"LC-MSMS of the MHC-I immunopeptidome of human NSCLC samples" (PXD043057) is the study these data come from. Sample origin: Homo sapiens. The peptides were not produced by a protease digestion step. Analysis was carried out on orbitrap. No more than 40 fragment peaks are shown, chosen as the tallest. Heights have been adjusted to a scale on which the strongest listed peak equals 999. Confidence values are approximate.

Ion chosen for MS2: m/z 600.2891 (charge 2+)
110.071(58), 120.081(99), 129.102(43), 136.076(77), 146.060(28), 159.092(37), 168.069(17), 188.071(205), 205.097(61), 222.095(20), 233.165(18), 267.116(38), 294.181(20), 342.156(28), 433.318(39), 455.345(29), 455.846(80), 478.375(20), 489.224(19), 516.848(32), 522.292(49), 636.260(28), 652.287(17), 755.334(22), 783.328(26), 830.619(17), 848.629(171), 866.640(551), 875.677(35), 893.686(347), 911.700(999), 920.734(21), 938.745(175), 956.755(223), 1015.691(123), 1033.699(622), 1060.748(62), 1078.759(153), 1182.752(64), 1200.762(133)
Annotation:
205.10,y(1)
636.26,b(5)
783.33,b(6)
267.12,a(2)
755.33,a(6)
110.07,imm H
120.08,imm F
136.08,imm Y
159.09,imm W
Sequence: MYGFHFLVW
Est. probability: 0.90
Calculated mass: 1198.5634 Da
Share of listed intensity explained: 9%
Bond coverage: 3 of 8
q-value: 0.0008
Neutral mass: 1198.564 Da